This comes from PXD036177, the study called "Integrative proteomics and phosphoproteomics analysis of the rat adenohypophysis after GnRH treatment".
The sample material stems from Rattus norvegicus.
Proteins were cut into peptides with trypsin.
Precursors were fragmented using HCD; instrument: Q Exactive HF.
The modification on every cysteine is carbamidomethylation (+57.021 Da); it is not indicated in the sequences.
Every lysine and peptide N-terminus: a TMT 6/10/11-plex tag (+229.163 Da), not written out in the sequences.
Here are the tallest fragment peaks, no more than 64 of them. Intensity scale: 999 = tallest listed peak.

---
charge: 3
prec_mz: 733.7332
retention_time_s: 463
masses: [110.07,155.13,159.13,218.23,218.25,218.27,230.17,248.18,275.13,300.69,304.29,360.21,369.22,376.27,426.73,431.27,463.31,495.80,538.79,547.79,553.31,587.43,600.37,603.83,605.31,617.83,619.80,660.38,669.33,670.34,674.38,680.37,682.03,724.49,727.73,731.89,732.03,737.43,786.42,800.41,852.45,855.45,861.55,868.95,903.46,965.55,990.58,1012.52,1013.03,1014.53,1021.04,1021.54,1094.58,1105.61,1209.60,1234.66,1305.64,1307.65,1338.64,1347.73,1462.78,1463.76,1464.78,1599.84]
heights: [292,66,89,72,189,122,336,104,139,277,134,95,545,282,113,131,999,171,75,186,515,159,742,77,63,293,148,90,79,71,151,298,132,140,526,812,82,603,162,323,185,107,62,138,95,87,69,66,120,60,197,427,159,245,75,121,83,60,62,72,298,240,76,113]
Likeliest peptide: KHHEDEIDHHSK (99%)
PTMs: only the fixed ones
Formula: C87[13C]12H154N25[15N]3O28
Order taken from the database: none
Fragment annotation: 376.27 is y1 | 463.31 is y2 | 600.37 is y3 | 300.69 is y3++ | 737.43 is y4 | 369.22 is y4++ | 852.45 is y5 | 426.73 is y5++ | 965.55 is y6 | 1094.58 is y7 | 547.79 is y7++ | 1209.60 is y8 | 605.31 is y8++ | 1338.64 is y9 | 587.43 is b1 | 724.49 is b2 | 861.55 is b3 | 431.27 is b3++ | 990.58 is b4 | 495.80 is b4++ | 1105.61 is b5 | 553.31 is b5++ | 1234.66 is b6 | 617.83 is b6++ | 1347.73 is b7 | 674.38 is b7++ | 1462.78 is b8 | 731.89 is b8++ | 1599.84 is b9 | 800.41 is b9++ | 868.95 is b10++ | 360.21 is y4-H2O++ | 538.79 is y7-H2O++ | 903.46 is b11-H2O++ | 727.73 is precursor-H2O+++ | 275.13 is internal HH | 110.07 is imm H | 230.17 is tag ion